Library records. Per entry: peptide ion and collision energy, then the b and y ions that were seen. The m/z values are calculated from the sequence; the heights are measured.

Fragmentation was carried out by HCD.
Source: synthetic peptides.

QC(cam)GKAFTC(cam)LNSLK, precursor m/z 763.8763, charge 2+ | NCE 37
147.1128 100 y1
260.1969 44 y2
289.0965 19 b2
347.2289 82 y3
461.2718 59 y4
574.3559 26 y5
734.3865 36 y6
835.4342 56 y7
982.5026 59 y8
1053.5398 66 y9
1238.6561 20 y11

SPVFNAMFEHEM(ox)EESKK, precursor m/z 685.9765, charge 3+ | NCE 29
147.1128 39 y1
185.0921 51 b2
275.2078 6 y2
284.1605 44 b3
362.2398 10 y3
431.2289 9 b4
491.2824 6 y4
517.2346 10 y8++
620.3250 5 y5
720.8103 17 y11++
756.3289 24 y12++
767.3604 7 y6
813.3503 54 y13++
886.8846 100 y14++
894.4178 5 b8
896.4030 11 y7
936.4188 65 y15++
1033.4619 7 y8
1309.5729 5 y10

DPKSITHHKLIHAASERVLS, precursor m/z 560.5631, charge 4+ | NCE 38
106.0499 38 y1
110.0706 100 immonium H
213.0870 9 b2
219.1339 8 y2
474.3035 5 y4
485.2592 30 y9++
487.6159 17 y13+++
533.3022 16 y14+++
541.8013 5 y10++
566.9848 5 y15+++
603.3461 13 y5
604.6795 5 y16+++
633.6901 29 y17+++
662.3908 22 y12++
676.3885 27 y18+++
690.3781 48 y6
704.3964 7 b12++
730.9202 15 y13++
761.4152 74 y7
779.4046 6 b7
799.4497 10 y14++
832.4523 64 y8
849.9736 7 y15++
969.5112 15 y9
1082.5953 6 y10

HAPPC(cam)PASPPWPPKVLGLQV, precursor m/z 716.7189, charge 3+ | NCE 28
118.0863 9 y1
209.1033 21 b2
246.1448 19 y2
282.1234 5 b5++
330.6497 18 b6++
359.2289 3 y3
366.1683 12 b7++
409.6843 8 b8++
458.2107 7 b9++
475.8053 21 y9++
506.7371 6 b10++
529.3344 6 y5
563.2395 48 b5
617.3713 6 y11++
665.8977 100 y12++
731.3293 22 b7
810.4112 4 b15++
818.3614 94 b8
853.5505 14 y8
866.9532 5 b16++
873.4740 4 y16++
895.4640 10 b17++
950.6033 67 y9
952.0060 4 b18++
970.5268 5 y18++
1016.0353 4 b19++
1136.6826 7 y10
1198.5463 40 b11
1233.7354 17 y11
1330.7882 9 y12

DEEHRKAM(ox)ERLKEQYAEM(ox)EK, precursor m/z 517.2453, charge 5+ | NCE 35
147.1128 75 y1
212.0990 3 y3++
245.0768 67 b2
276.1554 23 y2
312.1389 8 y5++
334.1433 6 b5++
393.6706 9 y6++
398.1908 6 b6++
423.1908 39 y3
433.5351 9 b10+++
433.7094 4 b7++
471.2297 17 b11+++
480.9099 4 y11+++
513.9280 11 b12+++
523.9241 5 y12+++
552.2334 85 y4
556.9423 13 b13+++
599.6285 18 b14+++
623.2705 100 y5
639.3132 14 y15+++
653.9829 9 b15+++
677.6619 9 b16+++
691.3470 7 y16+++
720.6761 10 b17+++
786.3339 21 y6

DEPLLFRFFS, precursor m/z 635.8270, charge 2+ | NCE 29
106.0499 10 y1
245.0768 36 b2
253.1183 7 y2
342.1296 5 b3
455.2137 3 b4
513.7922 100 y8++
556.2878 3 y4
568.2977 3 b5
703.3562 19 y5
816.4403 27 y6
871.4672 3 b7
929.5244 9 y7
1026.5771 27 y8

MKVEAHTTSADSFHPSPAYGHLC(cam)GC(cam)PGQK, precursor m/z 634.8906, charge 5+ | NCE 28
147.1128 25 y1
260.1427 20 b2
348.6785 10 b6++
359.2112 12 b3
429.2456 25 y4
460.2099 8 y8++
482.2202 8 y13+++
488.2537 8 b4
514.9050 8 b14+++
528.7393 13 y9++
543.5818 12 y15+++
559.2908 7 b5
586.2742 13 b11++
589.2681 23 y16+++
589.2762 23 y5
629.7902 14 b12++
632.2966 10 b18+++
638.7817 11 y11++
646.2977 20 y6
667.3016 24 y18+++
674.3003 7 y12++
696.3497 10 b6
703.3245 14 b13++
722.8267 91 y13++
729.3229 47 y20+++
758.3336 20 y21+++
766.3427 26 y14++
771.8539 17 b14++
792.0162 18 y22+++
806.3284 46 y7
814.8690 100 y15++
825.6987 23 y23+++
861.3899 14 b24+++
883.3985 10 y16++
919.4124 35 y8
1056.5143 11 b10
1113.4928 10 y10
1276.5562 6 y11

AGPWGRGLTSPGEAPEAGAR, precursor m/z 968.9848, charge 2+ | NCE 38
175.1190 72 y1
226.1186 20 b3
246.1561 3 y2
303.1775 6 y3
374.2146 95 y4
469.2194 8 b5
600.3100 42 y6
625.3205 35 b6
671.3471 93 y7
795.4260 5 b8
896.4737 14 b9
904.9556 7 y18++
954.4639 100 y10
983.5057 23 b10
1041.4960 38 y11
1142.5437 43 y12
1255.6277 8 y13
1266.6226 61 b13
1312.6492 61 y14
1337.6597 33 b14
1563.7550 6 b16

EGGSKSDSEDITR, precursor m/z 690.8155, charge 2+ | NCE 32
175.1190 12 y1
244.0928 8 b3
276.1666 7 y2
389.2507 22 y3
459.2198 7 b5
525.7567 16 y9++
569.2728 11 y10++
597.7835 12 y11++
626.2942 43 y12++
633.3203 9 y5
661.2787 8 b7
720.3522 25 y6
835.3792 30 y7
922.4113 100 y8

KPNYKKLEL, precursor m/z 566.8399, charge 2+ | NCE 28
132.1019 4 y1
226.1550 12 b2
261.1445 9 y2
340.1979 2 b3
374.2286 4 y3
380.2292 4 b6++
436.7713 15 b7++
454.2660 4 y7++
501.2926 100 b8++
502.3235 11 y4
502.7924 73 y8++
630.4185 9 y5
631.3562 20 b5
759.4512 20 b6
793.4818 11 y6
872.5353 24 b7
907.5247 21 y7
1004.5775 56 y8

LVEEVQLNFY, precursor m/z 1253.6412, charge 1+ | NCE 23
213.1598 1 b2
329.1496 1 y2
342.2024 2 b3
443.1925 3 y3
471.2449 16 b4
556.2766 3 y4
570.3134 29 b5
684.3351 42 y5
698.3719 71 b6
811.4560 100 b7
912.4462 4 y7
925.4989 53 b8
1041.4888 6 y8
1072.5674 96 b9
1140.5571 1 y9

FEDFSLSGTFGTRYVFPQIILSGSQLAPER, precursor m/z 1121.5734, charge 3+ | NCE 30
175.1190 26 y1
277.1183 26 b2
392.1452 28 b3
401.2143 48 y3
472.2514 26 y4
585.3355 10 y5
626.2457 13 b5
754.9252 17 y14++
857.4476 75 y8
944.4796 100 y9
1057.5636 81 y10
1097.0363 15 b19++
1116.6104 38 y20++
1153.5782 10 b20++
1170.6477 59 y11
1190.1447 12 y21++
1240.6685 15 y22++
1269.1792 30 y23++
1283.7318 25 y12
1312.6952 85 y24++
1369.2372 23 y25++
1707.8013 13 b15
1854.8698 21 b16

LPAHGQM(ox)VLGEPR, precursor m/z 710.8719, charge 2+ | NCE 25
175.1190 6 y1
211.1441 7 b2
272.1717 86 y2
419.2401 40 b4
458.2358 23 y4
570.2849 83 y10++
571.3198 7 y5
605.8035 61 y11++
654.3299 100 y12++
945.4822 6 y8
963.5081 13 b9
1002.5037 53 y9
1139.5626 7 y10
1149.5721 53 b11
1210.5997 27 y11

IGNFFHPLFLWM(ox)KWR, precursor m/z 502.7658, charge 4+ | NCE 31
171.1128 21 b2
175.1190 20 y1
361.1983 16 y2
411.7076 12 y5++
431.5706 11 y9+++
477.2569 12 y10+++
526.2797 8 y11+++
541.7839 10 y7++
575.3025 34 y12+++
579.2925 7 b5
598.3259 10 y8++
613.3168 18 y13+++
632.3240 77 y14+++
636.3286 31 y4
646.8522 100 y9++
715.3817 39 y10++
788.9160 34 y11++
813.4042 8 b7
822.4080 20 y5
862.4501 10 y12++
1073.5568 24 b9
1082.5604 7 y7
1195.6445 6 y8
1292.6973 13 y9